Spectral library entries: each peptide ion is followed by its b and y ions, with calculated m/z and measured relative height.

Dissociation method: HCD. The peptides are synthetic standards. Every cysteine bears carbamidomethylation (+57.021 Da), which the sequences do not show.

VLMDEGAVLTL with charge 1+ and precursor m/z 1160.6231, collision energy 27
213.160/6 <b2+>
233.150/4 <y2+>
344.200/2 <b3+>
346.234/2 <y3+>
459.227/11 <b4+>
588.270/9 <b5+>
645.291/10 <b6+>
716.328/100 <b7+>
815.397/70 <b8+>
928.481/18 <b9+>
1029.529/9 <b10+>

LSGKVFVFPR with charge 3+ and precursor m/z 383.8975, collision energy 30
175.119/10 <y1+>
201.123/4 <b2+>
210.124/1 <y3++>
272.172/27 <y2+>
419.240/36 <y3+>
446.774/6 <y7++>
475.285/4 <y8++>
485.308/2 <b5+>
518.309/32 <y4+>
518.801/14 <y9++>
632.377/3 <b6+>
665.377/100 <y5+>
731.445/2 <b7+>
764.445/67 <y6+>

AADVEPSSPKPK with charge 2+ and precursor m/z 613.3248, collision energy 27
143.081/6 <b2+>
244.166/7 <y2+>
258.108/29 <b3+>
357.177/17 <b4+>
370.719/5 <y7++>
469.313/5 <y4+>
484.774/5 <y9++>
486.219/20 <b5+>
542.288/10 <y10++>
556.345/2 <y5+>
577.806/5 <y11++>
643.377/2 <y6+>
740.430/100 <y7+>
757.336/2 <b8+>
869.473/34 <y8+>
968.541/7 <y9+>
982.484/1 <b10+>
1083.568/8 <y10+>

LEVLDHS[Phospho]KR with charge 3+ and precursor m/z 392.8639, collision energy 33
175.119/100 <y1+>
243.134/73 <b2+>
303.214/63 <y2+>
304.139/27 <y4++>
342.202/7 <b3+>
361.653/17 <y5++>
418.195/34 <y6++>
467.729/16 <y7++>
470.212/11 <y3+>
532.250/4 <y8++>
722.298/19 <y5+>
835.382/12 <y6+>